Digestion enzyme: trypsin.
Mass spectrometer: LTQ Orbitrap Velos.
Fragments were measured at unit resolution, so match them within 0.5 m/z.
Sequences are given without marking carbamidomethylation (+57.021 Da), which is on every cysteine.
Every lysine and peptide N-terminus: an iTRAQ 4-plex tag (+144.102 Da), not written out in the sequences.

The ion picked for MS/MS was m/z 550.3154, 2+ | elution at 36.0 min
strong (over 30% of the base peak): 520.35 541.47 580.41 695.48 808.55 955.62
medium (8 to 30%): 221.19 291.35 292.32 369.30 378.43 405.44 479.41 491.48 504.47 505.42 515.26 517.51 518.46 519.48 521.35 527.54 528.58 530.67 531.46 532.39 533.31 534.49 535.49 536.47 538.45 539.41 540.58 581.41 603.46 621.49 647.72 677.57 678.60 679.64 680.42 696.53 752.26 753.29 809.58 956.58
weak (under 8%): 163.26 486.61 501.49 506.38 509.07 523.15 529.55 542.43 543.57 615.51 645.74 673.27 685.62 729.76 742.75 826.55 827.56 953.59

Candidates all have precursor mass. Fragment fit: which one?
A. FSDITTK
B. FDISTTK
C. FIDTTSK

The answer is C, FIDTTSK. Matches among the b and y ions: 4 for A, 6 for B and 10 for C.

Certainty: 0.99
Fragment ions: 580.41 y4, 520.35 b3, 695.48 y5, 541.47 p-18(2+), 808.55 y6, 521.35 b3 iso1, 581.41 y4 iso1, 479.41 y3, 378.43 y2, 291.35 y1, 292.32 b1, 405.44 b2, 696.53 y5 iso1, 621.49 b4, 603.46 b4-18